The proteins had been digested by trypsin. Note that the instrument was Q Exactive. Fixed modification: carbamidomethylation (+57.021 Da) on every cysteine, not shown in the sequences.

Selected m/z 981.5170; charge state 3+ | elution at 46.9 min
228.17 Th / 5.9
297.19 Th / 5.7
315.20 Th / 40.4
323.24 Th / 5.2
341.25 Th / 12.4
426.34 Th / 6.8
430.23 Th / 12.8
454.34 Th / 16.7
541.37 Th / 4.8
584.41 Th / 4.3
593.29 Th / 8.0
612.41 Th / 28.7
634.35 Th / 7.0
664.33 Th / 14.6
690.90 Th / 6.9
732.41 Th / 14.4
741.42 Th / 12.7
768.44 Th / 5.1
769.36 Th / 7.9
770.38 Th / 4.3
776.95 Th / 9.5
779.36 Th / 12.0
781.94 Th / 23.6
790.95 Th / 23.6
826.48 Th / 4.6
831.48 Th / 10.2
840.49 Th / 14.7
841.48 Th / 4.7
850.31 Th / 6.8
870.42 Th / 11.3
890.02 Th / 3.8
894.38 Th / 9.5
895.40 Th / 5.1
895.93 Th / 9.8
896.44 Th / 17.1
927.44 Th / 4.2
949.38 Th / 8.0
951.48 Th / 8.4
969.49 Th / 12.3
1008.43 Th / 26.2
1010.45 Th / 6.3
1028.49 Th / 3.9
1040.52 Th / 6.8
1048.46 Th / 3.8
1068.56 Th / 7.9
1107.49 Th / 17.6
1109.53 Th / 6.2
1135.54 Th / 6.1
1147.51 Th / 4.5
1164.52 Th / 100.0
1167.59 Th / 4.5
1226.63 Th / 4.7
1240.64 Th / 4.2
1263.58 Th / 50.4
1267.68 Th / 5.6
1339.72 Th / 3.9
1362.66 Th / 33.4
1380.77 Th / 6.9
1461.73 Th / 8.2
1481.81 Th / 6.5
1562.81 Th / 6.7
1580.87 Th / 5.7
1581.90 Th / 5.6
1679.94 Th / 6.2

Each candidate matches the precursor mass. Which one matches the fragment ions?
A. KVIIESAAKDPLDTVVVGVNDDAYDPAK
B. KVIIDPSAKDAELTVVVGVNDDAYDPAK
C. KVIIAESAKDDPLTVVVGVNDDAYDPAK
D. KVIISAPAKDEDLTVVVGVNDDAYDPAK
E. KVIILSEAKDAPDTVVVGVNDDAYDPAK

Selected: D, KVIISAPAKDEDLTVVVGVNDDAYDPAK. Ion matches (b and y): 25 for A, 26 for B, 26 for C, 29 for D and 24 for E.

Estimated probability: 99%
Peak identities: 1164.52 = y11, 1263.58 = y12, 315.20 = y3, 1362.66 = y13, 612.41 = b6, 1008.43 = y9, 790.95 = b15 2+, 781.94 = b15-H2O 2+, 1107.49 = y10, 896.44 = y17 2+ isotope, 454.34 = b4, 840.49 = b16 2+, 664.33 = y6, 732.41 = b14-H2O 2+, 430.23 = y4, 741.42 = b14 2+, 341.25 = b3, 779.36 = y7, 831.48 = b16-H2O 2+, 895.93 = y17 2+, 894.38 = y8, 1461.73 = y14, 593.29 = y5, 634.35 = b12 2+, 690.90 = b13 2+, 1380.77 = b13, 426.34 = a4, 1481.81 = b14, 1679.94 = b16, 228.17 = b2, 297.19 = y3-H2O, 1580.87 = b15, 1267.68 = b12, 323.24 = b3-H2O, 541.37 = b5, 1147.51 = y11-NH3, 584.41 = a6, 890.02 = b17 2+